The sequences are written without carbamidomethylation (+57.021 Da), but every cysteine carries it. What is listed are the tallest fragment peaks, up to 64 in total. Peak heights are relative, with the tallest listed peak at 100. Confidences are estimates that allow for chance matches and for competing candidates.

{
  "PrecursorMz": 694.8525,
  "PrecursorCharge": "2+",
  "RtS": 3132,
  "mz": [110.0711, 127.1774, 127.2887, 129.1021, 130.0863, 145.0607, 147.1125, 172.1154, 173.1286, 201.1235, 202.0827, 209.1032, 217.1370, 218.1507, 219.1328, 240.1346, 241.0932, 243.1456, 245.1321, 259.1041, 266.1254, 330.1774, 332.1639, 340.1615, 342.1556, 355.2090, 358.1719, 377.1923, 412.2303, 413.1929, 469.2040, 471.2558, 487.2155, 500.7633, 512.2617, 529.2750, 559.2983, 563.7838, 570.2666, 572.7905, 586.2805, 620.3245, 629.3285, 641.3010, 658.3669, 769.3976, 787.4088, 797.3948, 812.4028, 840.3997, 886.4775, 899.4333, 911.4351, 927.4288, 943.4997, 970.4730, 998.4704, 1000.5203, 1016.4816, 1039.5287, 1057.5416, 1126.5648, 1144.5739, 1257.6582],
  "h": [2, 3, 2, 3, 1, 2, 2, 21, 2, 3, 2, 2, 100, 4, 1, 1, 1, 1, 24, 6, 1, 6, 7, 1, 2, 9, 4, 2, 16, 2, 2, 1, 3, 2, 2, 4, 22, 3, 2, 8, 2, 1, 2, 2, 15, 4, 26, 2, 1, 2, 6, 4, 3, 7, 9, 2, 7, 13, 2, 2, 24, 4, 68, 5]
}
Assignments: 147.1125 y_1 +K, 218.1507 y_2 +A, 355.2090 y_3 +H, 412.2303 y_4 +G, 559.2983 y_5 +F, 658.3669 y_6 +V, 787.4088 y_7 +E, 886.4775 y_8 +V, 943.4997 y_9 +G, 1000.5203 y_10 +G, 500.7633 y_10²⁺, 1057.5416 y_11 +G, 529.2750 y_11²⁺, 1144.5739 y_12 +S, 572.7905 y_12²⁺, 1257.6582 y_13 +L, 629.3285 y_13²⁺, 245.1321 b_2 +ML, 332.1639 b_3 +S, 586.2805 b_12²⁺, 129.1021 y_1-H2O, 130.0863 y_1-NH3, 201.1235 y_2-NH3, 769.3976 y_7-H2O, 1039.5287 y_11-H2O, 1126.5648 y_12-H2O, 563.7838 y_12-H2O²⁺, 620.3245 y_13-H2O²⁺, 812.4028 b_9-H2O, 1016.4816 b_11-H2O, 217.1370 a_2, 145.0607 int(SG), 202.0827 int(SGG), 209.1032 int(HA), 259.1041 int(SGGG), 266.1254 int(GHA), 342.1556 int(FGH), 413.1929 int(FGHA), 110.0711 imm(H)
Candidates: {"MLSGGGVEVFGHAK": 0.99}
PTMs: none | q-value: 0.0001 | Order not fixed by the main ion series: none

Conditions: Digestion was done with trypsin. Fragmentation was carried out by HCD, with Orbitrap Exploris 480 as the instrument.